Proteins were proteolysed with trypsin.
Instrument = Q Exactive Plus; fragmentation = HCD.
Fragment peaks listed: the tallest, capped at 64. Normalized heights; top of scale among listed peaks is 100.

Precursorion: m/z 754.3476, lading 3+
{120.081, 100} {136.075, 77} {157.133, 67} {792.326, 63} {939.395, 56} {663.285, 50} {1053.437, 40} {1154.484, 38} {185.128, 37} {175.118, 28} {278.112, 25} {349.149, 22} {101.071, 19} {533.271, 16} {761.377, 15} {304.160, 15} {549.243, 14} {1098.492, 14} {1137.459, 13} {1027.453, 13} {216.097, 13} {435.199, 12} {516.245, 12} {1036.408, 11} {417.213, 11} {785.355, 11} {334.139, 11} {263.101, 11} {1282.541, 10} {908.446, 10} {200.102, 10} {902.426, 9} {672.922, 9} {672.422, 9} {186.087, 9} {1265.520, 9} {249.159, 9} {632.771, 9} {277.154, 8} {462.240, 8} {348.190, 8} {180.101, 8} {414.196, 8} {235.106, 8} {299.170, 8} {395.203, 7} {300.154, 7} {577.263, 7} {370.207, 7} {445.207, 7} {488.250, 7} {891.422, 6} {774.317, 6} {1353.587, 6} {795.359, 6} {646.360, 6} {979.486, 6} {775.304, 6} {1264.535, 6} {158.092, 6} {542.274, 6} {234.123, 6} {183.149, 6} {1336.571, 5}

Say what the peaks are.
175.12 y1 | 304.16 y2 | 435.20 y3 | 549.24 y4 | 663.29 y5 | 792.33 y6 | 939.40 y7 | 1053.44 y8 | 1154.48 y9 | 1282.54 y10 | 1353.59 y11 | 185.13 b2 | 348.19 b3 | 533.27 b5 | 761.38 b7 | 908.45 b8 | 979.49 b9 | 158.09 y1-NH3 | 774.32 y6-H2O | 775.30 y6-NH3 | 1036.41 y8-NH3 | 1137.46 y9-NH3 | 1264.54 y10-H2O | 1265.52 y10-NH3 | 632.77 y10-H2O++ | 445.21 b4-NH3 | 516.25 b5-NH3 | 891.42 b8-NH3 | 157.13 a2 | 186.09 internal NA | 200.10 internal AQ | 216.10 internal TN | 235.11 internal DF-CO | 249.16 internal LY-CO | 263.10 internal DF | 277.15 internal LY | 278.11 internal YN | 299.17 internal NAL | 300.15 internal ALD | 334.14 internal DFA | 349.15 internal YNA | 414.20 internal NALD | 101.07 Imm-Q | 120.08 Imm-F | 136.08 Imm-Y

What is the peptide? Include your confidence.
ALYNALDFAQTNFENNMER
Estimated confidence: 99%

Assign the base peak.
m/z 120.081 is due to Imm-F, that is, the immonium ion of phenylalanine.

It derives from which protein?
Importin N-terminal domain-containing protein (AXG93_369s1380, A0A176VSM4), residues 203 to 221.

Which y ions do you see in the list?
y1, y2, y3, y4, y5, y6, y7, y8, y9, y10 and y11.

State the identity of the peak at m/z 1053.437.
Ion: y8. m/z: 1053.437. Corresponds to the last 8 residues (NFENNMER), charge 1+.